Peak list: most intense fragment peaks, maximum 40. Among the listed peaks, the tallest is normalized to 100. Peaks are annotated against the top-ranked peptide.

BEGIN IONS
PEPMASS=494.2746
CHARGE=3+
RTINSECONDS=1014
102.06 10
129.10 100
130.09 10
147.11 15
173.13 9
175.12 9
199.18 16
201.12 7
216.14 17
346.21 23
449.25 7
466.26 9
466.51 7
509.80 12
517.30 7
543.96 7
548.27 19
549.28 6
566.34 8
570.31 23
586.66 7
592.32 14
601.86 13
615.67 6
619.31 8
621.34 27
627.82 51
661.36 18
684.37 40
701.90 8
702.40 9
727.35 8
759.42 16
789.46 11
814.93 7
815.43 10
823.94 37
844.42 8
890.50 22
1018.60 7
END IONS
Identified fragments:
102.06  immonium E
175.12  y1+
199.18  a2+
449.25  y6++
517.30  y3+
570.31  y8++
619.31  y9-NH3++
627.82  y9++
684.37  y10++
Leading candidate: ILDLEHKDWRR - very high
Mods: none
Formula: C66H105N21O18
Monoisotopic mass: 1479.7946 Da
Precursor mass error: +4.9 ppm
Intensity explained: 26%
Bonds covered: 6 of 10
Taxon: Acididesulfobacillus acetoxydans
Measured neutral mass: 1479.802 Da
Residues whose order the peaks leave open: L4-E5, H6-D8, W9-R10
Likely co-fragmented peptide: ISKEDAEALKTKLSDAGAK (4+), giving y1+ 147.11, b2+ 201.12, y4+ 346.21, y6+ 548.27, y7+ 661.36, y8+ 789.46, b8+ 844.42, y9+ 890.50, y10+ 1018.60

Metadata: Source organism: Acididesulfobacillus acetoxydans. Sample conditions: strain: DSM 29876; material: cells; medium: anoxic basal medium with glycerol and yeast extract; time: mid-exponential phase; treatment: nitrate as electron acceptor (20 mM nitrate). Enzymatic digestion was performed using trypsin. Note that the data were acquired on Orbitrap Exploris 480 with HCD fragmentation.